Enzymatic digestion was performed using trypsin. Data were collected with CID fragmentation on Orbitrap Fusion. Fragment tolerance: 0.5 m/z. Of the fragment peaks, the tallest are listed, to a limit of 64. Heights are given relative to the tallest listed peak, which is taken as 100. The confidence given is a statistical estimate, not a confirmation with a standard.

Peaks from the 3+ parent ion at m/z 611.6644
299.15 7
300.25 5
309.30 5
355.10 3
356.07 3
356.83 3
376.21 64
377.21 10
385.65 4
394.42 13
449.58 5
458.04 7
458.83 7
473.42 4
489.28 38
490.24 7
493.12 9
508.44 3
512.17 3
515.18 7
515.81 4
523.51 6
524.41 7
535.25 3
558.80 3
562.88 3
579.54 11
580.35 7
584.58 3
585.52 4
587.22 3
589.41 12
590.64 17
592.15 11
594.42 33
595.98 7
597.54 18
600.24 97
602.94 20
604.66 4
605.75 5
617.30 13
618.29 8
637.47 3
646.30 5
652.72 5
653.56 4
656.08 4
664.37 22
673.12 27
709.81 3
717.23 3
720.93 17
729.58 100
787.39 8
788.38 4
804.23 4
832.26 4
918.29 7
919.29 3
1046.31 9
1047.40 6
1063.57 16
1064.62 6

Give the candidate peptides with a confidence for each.
1. [TMT6plex]-EEDNSNQK[Acetyl]QLK[TMT6plex], 99%

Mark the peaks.
376.21 is y1 | 377.21 is y1 M+1 | 394.42 is y4++ | 489.28 is y2 | 490.24 is y2 M+1 | 558.80 is y7++ | 617.30 is y3 | 664.37 is y9-H2O++ or b9-NH3++ | 673.12 is y9++ or b9++ | 717.23 is b4 | 729.58 is b10++ | 787.39 is y4 | 788.38 is y4 M+1 | 804.23 is b5 | 918.29 is b6 | 919.29 is b6 M+1 | 1046.31 is b7 | 1047.40 is b7 M+1

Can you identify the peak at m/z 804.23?
At m/z 804.23 the ion is b5, which denotes the first 5 residues (EEDNS), charge 1+.

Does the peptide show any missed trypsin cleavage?
There are none.